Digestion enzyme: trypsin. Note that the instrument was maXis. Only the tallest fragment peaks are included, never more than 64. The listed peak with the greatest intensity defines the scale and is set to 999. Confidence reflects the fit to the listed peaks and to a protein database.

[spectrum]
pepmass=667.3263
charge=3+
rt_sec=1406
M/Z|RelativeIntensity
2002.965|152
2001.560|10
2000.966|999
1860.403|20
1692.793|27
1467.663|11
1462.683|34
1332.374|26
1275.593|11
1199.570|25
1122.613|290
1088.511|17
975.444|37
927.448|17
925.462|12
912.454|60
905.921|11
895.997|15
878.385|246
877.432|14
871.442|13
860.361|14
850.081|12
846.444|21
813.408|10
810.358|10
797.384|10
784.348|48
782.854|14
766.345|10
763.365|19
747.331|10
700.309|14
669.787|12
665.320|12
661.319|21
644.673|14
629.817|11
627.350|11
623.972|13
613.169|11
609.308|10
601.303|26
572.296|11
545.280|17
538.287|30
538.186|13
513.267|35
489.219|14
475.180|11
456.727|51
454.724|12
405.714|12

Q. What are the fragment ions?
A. 538.287 y4 | 784.348 y6 +MD | 912.454 y7 +K | 456.727 y7^2 | 513.267 b4 | 763.365 b6 +SY | 878.385 b7 +D | 975.444 b8 +P | 1088.511 b9 +L | 1462.683 b12 +KMD | 927.448 b15^2 +EVY | 766.345 y6-H2O | 860.361 b7-H2O | 1199.570 b10-NH3 | 665.320 b11-H2O^2 | 661.319 precursor-H2O^3

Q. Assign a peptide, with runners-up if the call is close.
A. C[Carbamidomethyl]RVPSYDPLKMDEVYK - 99%

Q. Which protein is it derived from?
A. 5'-nucleotidase (NT5E, P21589), residues 479 to 494.